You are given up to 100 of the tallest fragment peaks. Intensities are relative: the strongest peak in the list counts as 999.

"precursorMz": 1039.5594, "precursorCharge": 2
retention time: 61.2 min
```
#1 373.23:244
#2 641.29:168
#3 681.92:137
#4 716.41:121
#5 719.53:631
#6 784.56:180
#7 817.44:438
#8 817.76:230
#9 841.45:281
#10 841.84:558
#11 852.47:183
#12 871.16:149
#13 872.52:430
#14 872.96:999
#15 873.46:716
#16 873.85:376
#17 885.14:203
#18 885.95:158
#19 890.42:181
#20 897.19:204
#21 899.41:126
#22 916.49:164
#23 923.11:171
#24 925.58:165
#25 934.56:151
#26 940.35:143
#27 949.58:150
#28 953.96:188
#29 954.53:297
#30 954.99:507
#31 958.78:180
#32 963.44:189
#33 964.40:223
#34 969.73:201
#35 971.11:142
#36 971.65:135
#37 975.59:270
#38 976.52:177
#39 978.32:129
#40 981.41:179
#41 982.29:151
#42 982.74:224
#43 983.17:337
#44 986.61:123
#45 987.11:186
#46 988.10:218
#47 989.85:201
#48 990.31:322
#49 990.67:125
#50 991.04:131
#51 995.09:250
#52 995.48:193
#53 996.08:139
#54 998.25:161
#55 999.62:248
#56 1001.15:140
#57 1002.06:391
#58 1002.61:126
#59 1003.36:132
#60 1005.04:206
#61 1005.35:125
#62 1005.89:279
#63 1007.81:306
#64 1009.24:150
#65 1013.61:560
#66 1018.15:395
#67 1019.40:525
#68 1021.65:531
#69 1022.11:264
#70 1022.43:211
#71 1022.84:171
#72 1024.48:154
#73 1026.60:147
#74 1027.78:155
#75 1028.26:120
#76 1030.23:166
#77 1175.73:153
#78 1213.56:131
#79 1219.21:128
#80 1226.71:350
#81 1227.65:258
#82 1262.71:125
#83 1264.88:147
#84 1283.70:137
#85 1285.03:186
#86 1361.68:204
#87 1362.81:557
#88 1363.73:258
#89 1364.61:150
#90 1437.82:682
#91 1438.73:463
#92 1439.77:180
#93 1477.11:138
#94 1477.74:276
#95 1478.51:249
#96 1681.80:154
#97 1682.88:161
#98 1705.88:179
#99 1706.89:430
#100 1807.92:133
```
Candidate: VPLSPFPGGPPSQPYAIPTR (0.90)
Molecular formula: C98H148N24O26; Calculated monoisotopic mass: 2077.0997 Da; Explained intensity: 21%; Protein match: Regulator of nonsense transcripts 1 homolog (UPF1, Q9FJR0); Position in protein: 1002-1021; Taxon: Arabidopsis thaliana
Fragment annotation: y3 = 373.23 | b6 = 641.29 | y14++ = 719.53 | y7 = 817.44 | y16++ = 841.84 | b9 = 852.47 | y17++ = 885.14 | b10 = 949.58 | y19++ = 990.31 | y11 = 1226.71 | y11 isotope = 1227.65 | y12 = 1283.70 | y14 = 1437.82 | y14 isotope = 1438.73 | y16 = 1681.80 | y16 isotope = 1682.88 | b17 = 1705.88

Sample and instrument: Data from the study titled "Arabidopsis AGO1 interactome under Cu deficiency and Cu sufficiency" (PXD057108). The sample comes from Arabidopsis thaliana. Sample details: strain: Col-0; material: seedlings; time: 12 days growth; extract: Strep-Tactin affinity purification of TST-AGO1 complexes. Proteins were cut into peptides with trypsin. Acquisition: CID on Orbitrap Fusion. MS2 resolution: low (0.5 m/z tolerance).